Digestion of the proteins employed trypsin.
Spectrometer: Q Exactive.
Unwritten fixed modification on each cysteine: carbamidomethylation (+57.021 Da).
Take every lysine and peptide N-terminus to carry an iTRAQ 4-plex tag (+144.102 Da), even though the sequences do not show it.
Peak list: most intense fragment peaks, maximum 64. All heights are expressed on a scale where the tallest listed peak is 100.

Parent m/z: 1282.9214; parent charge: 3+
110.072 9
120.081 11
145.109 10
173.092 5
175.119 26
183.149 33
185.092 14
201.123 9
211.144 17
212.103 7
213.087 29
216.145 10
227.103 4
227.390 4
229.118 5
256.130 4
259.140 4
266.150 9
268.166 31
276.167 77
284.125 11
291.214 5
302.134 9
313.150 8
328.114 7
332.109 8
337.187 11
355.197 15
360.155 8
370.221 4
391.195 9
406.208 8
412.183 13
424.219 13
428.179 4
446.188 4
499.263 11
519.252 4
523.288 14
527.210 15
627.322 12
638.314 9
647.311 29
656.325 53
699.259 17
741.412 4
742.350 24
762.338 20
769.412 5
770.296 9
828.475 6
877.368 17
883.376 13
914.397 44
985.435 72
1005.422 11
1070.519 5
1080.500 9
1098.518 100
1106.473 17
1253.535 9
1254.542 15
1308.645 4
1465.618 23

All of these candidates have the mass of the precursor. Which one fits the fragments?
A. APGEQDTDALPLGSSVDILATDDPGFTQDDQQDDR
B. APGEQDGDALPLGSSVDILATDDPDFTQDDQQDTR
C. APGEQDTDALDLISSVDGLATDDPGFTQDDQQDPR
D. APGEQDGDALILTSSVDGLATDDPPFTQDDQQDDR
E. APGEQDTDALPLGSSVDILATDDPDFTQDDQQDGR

Result: B, APGEQDGDALPLGSSVDILATDDPDFTQDDQQDTR. b and y ions with a match: 6 for A, 20 for B, 6 for C, 9 for D and 6 for E.

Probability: 0.99
Marked peaks: 175.119 is y_1; 276.167 is y_2; 391.195 is y_3; 519.252 is y_4; 647.311 is y_5; 762.338 is y_6; 877.368 is y_7; 1005.422 is y_8; 1106.473 is y_9; 1253.535 is y_10; 1465.618 is y_12; 216.145 is b_1; 370.221 is b_3; 499.263 is b_4; 627.322 is b_5; 742.350 is b_6; 914.397 is b_8; 985.435 is b_9; 1098.518 is b_10; 1308.645 is b_12; 259.140 is y_2-NH3; 1080.500 is b_10-H2O; 1070.519 is a_10; 173.092 is internal-AT; 183.149 is internal-LP-CO; 185.092 is internal-DP-CO; 201.123 is internal-DI-CO; 211.144 is internal-LP; 213.087 is internal-DP; 229.118 is internal-DI; 268.166 is internal-PLG; 284.125 is internal-PGE; 302.134 is internal-SVD; 328.114 is internal-DDP; 332.109 is internal-TDD; 355.197 is internal-PLGS; 360.155 is internal-PDF; 412.183 is internal-PGEQ; 527.210 is internal-PGEQD; 120.081 is F immonium; 145.109 is whole tag